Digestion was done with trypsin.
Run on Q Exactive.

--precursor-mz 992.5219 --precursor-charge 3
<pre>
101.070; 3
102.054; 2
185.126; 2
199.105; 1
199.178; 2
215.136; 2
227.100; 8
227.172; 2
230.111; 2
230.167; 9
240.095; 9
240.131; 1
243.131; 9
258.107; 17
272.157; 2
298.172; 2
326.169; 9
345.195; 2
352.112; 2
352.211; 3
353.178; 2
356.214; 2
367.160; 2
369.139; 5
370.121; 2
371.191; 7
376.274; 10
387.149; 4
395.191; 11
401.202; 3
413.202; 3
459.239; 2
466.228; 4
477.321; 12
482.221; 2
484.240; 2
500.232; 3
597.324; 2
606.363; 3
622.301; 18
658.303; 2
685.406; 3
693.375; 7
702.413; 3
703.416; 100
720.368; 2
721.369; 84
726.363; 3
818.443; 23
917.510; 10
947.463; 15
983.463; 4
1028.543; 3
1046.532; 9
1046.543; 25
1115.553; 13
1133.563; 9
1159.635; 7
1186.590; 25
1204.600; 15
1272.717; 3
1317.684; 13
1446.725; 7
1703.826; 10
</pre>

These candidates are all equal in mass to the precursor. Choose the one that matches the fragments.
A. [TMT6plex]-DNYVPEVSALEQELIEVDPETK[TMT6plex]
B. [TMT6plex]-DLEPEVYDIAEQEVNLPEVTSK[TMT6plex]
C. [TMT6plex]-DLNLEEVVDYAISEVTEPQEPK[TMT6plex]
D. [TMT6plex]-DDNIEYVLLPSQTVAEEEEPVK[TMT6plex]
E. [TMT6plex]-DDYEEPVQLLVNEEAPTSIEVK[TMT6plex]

Option: A; peptide: [TMT6plex]-DNYVPEVSALEQELIEVDPETK[TMT6plex].

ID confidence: 0.99
Identified fragments: 101.070 = Q immonium, 102.054 = E immonium, 185.126 = internal-AL, 199.105 = internal-PE-CO, 199.178 = internal-LI-CO, 215.136 = internal-LE-CO, 227.100 = internal-PE, 227.172 = internal-LI, 230.111 = internal-EQ-CO, 230.167 = whole tag, 240.095 = internal-EQ-H2O, 243.131 = internal-LE, 258.107 = internal-EQ, 272.157 = internal-SAL, 326.169 = internal-VPE, 345.195 = b1, 352.211 = y4 2+, 353.178 = internal-LEQ-H2O, 356.214 = internal-ELI, 369.139 = internal-EQE-H2O, 371.191 = internal-LEQ, 376.274 = y1, 387.149 = internal-EQE, 401.202 = internal-SALE, 413.202 = internal-PEVS, 459.239 = b2, 477.321 = y2, 484.240 = internal-PEVSA, 500.232 = internal-LEQE, 597.324 = internal-PEVSAL, 606.363 = y3, 622.301 = b3, 685.406 = y4-H2O, 693.375 = a4, 703.416 = y4, 721.369 = b4, 818.443 = y5, 917.510 = y6, 947.463 = b6, 1046.532 = b7, 1046.543 = y7, 1115.553 = b8-H2O, 1133.563 = b8, 1159.635 = y8, 1186.590 = b9-H2O, 1204.600 = b9, 1272.717 = y9, 1317.684 = b10, 1446.725 = b11, 1703.826 = b13